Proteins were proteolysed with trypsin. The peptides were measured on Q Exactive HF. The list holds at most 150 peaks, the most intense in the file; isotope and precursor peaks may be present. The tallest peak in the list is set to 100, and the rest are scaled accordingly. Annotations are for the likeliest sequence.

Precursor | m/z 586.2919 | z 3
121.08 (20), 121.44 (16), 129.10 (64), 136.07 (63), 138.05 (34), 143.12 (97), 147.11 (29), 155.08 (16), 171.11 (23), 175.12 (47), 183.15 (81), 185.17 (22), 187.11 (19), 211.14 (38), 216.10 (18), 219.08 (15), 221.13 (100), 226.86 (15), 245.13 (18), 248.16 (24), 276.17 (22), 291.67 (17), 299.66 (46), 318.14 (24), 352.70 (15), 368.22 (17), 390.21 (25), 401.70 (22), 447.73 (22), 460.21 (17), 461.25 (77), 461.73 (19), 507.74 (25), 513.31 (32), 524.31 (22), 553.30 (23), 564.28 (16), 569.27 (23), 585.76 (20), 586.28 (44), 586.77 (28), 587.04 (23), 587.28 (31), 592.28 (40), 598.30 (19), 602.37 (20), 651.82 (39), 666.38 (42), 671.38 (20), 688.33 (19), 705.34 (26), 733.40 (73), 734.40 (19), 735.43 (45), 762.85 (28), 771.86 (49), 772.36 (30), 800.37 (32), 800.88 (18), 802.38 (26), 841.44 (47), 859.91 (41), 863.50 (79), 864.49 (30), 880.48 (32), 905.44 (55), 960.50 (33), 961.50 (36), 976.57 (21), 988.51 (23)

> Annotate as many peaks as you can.
y1 +K at 147.11 | y2 +T at 248.16 | y4 +YL at 524.31 | y5 +F at 671.38 | y7 +SM[Oxidation] at 905.44 | b5 at 592.28 | b6 +I at 705.34 | y1-H2O at 129.10 | y7-CH4SO at 841.44 | y8-CH4SO at 988.51 | b6-NH3 at 688.33 | a2 at 221.13 | imm(Y) at 136.07

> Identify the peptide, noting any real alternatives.
TFQTNIFSM[Oxidation]FYLTK (confidence 0.99)

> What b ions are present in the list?
b5 and b6.

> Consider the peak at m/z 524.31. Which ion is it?
m/z: 524.31 | Ion: y4 | Description: the last 4 residues (YLTK), charge 1+